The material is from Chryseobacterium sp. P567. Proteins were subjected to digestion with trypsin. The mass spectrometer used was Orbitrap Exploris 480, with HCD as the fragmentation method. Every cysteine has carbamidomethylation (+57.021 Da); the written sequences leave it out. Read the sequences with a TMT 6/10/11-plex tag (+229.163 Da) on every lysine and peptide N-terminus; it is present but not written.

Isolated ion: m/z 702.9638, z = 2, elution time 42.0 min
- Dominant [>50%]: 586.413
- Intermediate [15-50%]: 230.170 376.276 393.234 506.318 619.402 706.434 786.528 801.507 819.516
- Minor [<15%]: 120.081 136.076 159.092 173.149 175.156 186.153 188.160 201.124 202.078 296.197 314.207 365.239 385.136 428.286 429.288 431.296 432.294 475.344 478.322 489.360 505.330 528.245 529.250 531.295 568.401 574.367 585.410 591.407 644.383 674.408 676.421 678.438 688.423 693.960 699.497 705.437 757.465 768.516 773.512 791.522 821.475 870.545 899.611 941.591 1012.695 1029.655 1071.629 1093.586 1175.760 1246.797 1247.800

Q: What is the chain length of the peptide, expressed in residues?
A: Residue count: 8.

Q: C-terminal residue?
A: K, lysine.

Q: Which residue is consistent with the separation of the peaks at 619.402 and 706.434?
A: Spacing 87.032 -> serine (S), residue mass 87.032.

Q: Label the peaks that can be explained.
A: y3 (586.413), b4 (706.434), whole tag (230.170), b1 (393.234), b2 (506.318), y1 (376.276), b5 (819.516), b3 (619.402), y5 (786.528), b5-H2O (801.507), b4-H2O (688.423), y6 (899.611), a1 (365.239), y4 (699.497), y7 (1012.695), a5 (791.522), a2 (478.322), y2 (489.360), precursor-H2O++ (693.960), a3 (591.407), b7 (1029.655), a4 (678.438), int. LLS-H2O (296.197), int. LLS (314.207), y3-H2O (568.401), immonium Y (136.076), int. LS (201.124), y5-H2O (768.516)

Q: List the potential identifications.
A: YLLSIPLK
Assignment confidence: very likely
Close rivals: YLLSLPLK (long shot)

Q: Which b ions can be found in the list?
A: b1, b2, b3, b4, b5 and b7.

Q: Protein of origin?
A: Patatin (EU348_19140, A0A411DS57, Chryseobacterium indologenes), residues 117 to 124; it is shared, with other genes numbering 9.

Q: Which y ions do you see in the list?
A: y1, y2, y3, y4, y5, y6 and y7.

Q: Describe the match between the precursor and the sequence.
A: The calculated m/z is 702.9652, so the error is -1.9 ppm.